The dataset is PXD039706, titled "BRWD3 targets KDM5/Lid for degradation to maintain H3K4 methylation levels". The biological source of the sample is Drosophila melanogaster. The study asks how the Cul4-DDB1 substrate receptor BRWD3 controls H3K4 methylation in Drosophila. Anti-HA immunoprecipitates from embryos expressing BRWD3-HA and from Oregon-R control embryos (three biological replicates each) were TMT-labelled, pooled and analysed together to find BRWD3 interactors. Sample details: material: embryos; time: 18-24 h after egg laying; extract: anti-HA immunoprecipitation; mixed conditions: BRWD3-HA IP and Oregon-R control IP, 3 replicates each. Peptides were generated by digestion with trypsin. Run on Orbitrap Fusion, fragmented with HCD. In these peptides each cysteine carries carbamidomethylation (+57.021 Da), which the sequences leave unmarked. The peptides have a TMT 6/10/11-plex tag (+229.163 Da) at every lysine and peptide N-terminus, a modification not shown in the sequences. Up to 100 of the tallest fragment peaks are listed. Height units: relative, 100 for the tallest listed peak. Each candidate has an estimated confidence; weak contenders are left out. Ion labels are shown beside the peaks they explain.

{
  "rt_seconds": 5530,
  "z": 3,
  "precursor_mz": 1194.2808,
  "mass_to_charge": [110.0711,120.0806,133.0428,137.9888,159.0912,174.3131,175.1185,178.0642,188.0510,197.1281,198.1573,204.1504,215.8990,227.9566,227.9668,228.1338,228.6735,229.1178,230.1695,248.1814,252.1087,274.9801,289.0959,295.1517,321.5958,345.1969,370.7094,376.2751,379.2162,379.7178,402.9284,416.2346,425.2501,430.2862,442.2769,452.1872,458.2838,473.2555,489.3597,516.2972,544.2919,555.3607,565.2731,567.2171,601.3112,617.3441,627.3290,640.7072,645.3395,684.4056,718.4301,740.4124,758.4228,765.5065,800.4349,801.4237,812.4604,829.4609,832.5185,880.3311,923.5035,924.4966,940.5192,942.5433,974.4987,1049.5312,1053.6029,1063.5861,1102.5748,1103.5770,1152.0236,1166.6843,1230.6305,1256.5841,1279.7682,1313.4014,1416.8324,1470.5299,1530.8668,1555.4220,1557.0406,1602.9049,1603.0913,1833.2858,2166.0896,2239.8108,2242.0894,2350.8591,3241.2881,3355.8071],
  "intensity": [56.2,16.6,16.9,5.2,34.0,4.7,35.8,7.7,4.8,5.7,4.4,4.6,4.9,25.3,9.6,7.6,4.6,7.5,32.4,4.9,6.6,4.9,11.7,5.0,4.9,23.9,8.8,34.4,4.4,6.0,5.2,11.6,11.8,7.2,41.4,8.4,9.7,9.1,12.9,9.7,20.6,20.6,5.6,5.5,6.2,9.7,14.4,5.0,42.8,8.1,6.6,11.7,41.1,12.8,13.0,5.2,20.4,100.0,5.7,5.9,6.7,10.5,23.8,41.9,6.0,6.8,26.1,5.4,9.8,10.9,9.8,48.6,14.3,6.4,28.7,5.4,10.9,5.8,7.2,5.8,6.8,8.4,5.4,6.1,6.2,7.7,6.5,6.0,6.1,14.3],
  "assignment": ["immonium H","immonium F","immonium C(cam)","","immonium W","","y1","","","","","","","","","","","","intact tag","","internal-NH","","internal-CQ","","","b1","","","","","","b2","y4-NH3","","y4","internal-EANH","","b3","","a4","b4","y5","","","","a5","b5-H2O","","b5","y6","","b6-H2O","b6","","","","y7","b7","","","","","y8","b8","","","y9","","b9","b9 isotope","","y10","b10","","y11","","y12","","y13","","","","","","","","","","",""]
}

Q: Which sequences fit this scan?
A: {"DAGATLAICQWGFDDEANHLLLQQELPAVR": "90%"}